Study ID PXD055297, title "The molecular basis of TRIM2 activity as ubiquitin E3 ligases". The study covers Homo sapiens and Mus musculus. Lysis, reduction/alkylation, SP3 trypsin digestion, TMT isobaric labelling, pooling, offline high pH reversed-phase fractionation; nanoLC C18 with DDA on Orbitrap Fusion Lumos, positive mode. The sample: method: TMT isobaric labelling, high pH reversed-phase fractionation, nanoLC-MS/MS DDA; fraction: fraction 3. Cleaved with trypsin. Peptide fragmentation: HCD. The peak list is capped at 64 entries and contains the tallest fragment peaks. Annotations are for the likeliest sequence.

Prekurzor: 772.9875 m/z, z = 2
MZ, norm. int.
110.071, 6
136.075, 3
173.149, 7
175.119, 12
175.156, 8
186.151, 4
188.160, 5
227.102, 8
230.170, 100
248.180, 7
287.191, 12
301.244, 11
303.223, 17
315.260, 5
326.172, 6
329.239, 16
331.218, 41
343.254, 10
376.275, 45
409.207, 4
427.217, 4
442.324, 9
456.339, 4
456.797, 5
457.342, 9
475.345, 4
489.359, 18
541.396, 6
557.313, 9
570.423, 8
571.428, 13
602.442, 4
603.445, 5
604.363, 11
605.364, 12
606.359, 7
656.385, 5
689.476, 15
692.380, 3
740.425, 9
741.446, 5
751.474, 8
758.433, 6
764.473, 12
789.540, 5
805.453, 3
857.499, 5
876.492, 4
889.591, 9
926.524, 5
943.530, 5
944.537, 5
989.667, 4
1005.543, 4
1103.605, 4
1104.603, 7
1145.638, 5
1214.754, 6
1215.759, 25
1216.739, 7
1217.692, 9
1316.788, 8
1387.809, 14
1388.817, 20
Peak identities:
ion	m/z
y1	376.275
y2	489.359
y3	602.442
y4	689.476
y6	889.591
y9	1214.754
b1	331.218
b3	557.313
b4	656.385
b7	943.530
a1	303.223
precursor-17^2	764.473
int. PEV	326.172
int. PEVT	427.217
cleaved tag	230.170
b7 M+1	944.537
Rank 1: (+229.16)-TPEVTVSIIK(+229.16)
Chance of being right: 99%
Close rivals: none in contention
Formula: C65[13C]8H127N13[15N]2O20
Calculated monoisotopic mass: 1543.9591 Da
Precursor mass error: +0.9 ppm
Explained intensity: 45%
Cleavages seen: 7 of 9
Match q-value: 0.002
Protein match: U3 small nucleolar RNA-associated protein 15 homolog (Utp15, Q8C7V3)
Observed mass: 1543.960 Da